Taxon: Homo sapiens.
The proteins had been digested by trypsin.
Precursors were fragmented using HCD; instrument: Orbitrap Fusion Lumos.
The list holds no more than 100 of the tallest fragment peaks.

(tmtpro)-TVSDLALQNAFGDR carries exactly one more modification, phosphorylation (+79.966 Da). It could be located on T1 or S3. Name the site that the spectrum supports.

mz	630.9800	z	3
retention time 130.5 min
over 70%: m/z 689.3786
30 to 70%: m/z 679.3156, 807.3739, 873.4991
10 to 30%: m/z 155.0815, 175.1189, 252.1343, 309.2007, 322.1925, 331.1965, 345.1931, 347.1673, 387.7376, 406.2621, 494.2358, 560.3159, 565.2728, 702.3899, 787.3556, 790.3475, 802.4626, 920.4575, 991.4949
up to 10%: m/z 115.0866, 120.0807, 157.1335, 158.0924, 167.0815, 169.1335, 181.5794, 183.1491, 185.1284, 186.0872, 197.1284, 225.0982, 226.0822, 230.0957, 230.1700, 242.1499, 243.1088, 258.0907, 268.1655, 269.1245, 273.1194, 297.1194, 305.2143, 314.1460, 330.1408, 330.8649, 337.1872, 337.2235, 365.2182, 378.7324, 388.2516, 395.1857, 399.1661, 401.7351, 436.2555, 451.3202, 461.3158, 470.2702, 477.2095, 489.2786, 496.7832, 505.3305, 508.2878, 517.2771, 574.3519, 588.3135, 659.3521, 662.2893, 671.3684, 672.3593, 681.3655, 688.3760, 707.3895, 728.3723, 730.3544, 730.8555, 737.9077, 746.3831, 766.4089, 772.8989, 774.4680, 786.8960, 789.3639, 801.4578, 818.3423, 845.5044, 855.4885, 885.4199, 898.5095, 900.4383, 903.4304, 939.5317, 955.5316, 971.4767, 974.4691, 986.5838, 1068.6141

Evidence: b1+ at 406.2621 and b2+ at 505.3305. Fits S3. Does not fit T1. The answer is S3, corresponding to (tmtpro)-TVS(ph)DLALQNAFGDR.

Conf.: almost certain, 99%
Interpreted peaks: {"y1+": 175.1189, "y3+": 347.1673, "y4+": 494.2358, "y5+": 565.2728, "y6+": 679.3156, "y7+": 807.3739, "y8+": 920.4575, "y9+": 991.4949, "b1+": 406.2621, "b2+": 505.3305, "b4+": 787.3556, "b5+": 900.4383, "b6+": 971.4767, "y1-NH3+": 158.0924, "y2-NH3+": 273.1194, "y3-NH3+": 330.1408, "y4-NH3+": 477.2095, "y6-NH3+": 662.2893, "y7-H2O+": 789.3639, "y7-NH3+": 790.3475, "y7-H2O++": 395.1857, "y8-NH3+": 903.4304, "y9-NH3+": 974.4691, "b3-H3PO4+": 574.3519, "b4-H3PO4+": 689.3786, "b5-H3PO4+": 802.4626, "b6-H3PO4+": 873.4991, "b7-H3PO4+": 986.5838, "int LA-CO": 157.1335, "int LA": 185.1284, "int NA": 186.0872, "int LQ": 242.1499, "int QN": 243.1088, "int QNA": 314.1460, "imm(F)": 120.0807, "whole tag": 305.2143}